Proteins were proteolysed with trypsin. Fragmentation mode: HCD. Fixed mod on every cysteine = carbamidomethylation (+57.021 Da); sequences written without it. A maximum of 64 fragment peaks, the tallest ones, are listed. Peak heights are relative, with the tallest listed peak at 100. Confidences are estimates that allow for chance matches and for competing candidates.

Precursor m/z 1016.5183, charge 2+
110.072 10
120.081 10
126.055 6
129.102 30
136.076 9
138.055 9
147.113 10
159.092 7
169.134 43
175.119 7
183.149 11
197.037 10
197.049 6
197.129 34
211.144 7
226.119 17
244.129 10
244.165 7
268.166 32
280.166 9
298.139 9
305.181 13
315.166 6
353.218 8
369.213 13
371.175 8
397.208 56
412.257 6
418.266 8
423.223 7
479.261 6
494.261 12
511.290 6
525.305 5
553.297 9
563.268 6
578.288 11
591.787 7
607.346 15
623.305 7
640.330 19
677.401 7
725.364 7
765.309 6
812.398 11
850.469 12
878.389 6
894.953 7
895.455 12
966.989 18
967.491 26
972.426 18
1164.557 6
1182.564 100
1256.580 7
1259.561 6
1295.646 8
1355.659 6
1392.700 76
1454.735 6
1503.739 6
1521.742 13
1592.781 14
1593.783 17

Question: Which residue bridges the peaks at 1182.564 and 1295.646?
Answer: Measured gap 113.082 versus residue mass 113.084: a match to leucine or isoleucine (L/I).

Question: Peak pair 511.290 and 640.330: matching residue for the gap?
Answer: The step is 129.040; glutamate (E) has residue mass 129.043 and matches it.

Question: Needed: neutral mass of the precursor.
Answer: In daltons, 2031.022, from (m/z − 1.00728) × 2.

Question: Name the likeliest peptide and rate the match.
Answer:
- DKPVAEPIPICSFCLGTK | 0.99

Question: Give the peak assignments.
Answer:
| m/z | ion |
|---|---|
| 1182.564 | y10 |
| 1392.700 | y12 |
| 397.208 | int PVAE |
| 169.134 | int PV-CO |
| 197.129 | int PV |
| 268.166 | int PVA |
| 129.102 | y1-H2O |
| 640.330 | b6 |
| 972.426 | y8 |
| 226.119 | b2-H2O |
| 1593.783 | y14 iso1 |
| 607.346 | int PVAEPI |
| 1592.781 | y14 |
| 305.181 | y3 |
| 1521.742 | y13 |
| 895.455 | y16^2+ iso1 |
| 494.261 | b5-NH3 |
| 850.469 | b8 |
| 812.398 | y7 |
| 183.149 | int PI-CO |
| 120.081 | Imm-F |
| 147.113 | y1 |
| 244.129 | b2 |
| 298.139 | int AEP |
| 371.175 | int PIC |
| 418.266 | y4 |
| 1295.646 | y11 |
| 623.305 | b6-NH3 |
| 725.364 | y6 |
| 423.223 | b4-NH3 |
| 211.144 | int PI |
| 894.953 | y16^2+ |
| 591.787 | y10^2+ |
| 1164.557 | y10-H2O |
| 511.290 | b5 |
| 765.309 | int PICSFC |
| 1454.735 | b13 |
| 1503.739 | y13-H2O |

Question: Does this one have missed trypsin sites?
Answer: No missed sites.

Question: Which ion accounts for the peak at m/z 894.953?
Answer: The identity of the m/z 894.953 peak is y16^2+: the last 16 residues (PVAEPIPICSFCLGTK), charge 2+.

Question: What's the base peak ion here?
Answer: m/z 1182.564 is assigned as y10, that is, the last 10 residues (PICSFCLGTK), charge 1+.

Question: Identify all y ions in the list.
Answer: y1, y3, y4, y6, y7, y8, y10, y11, y12, y13, y14 and y16.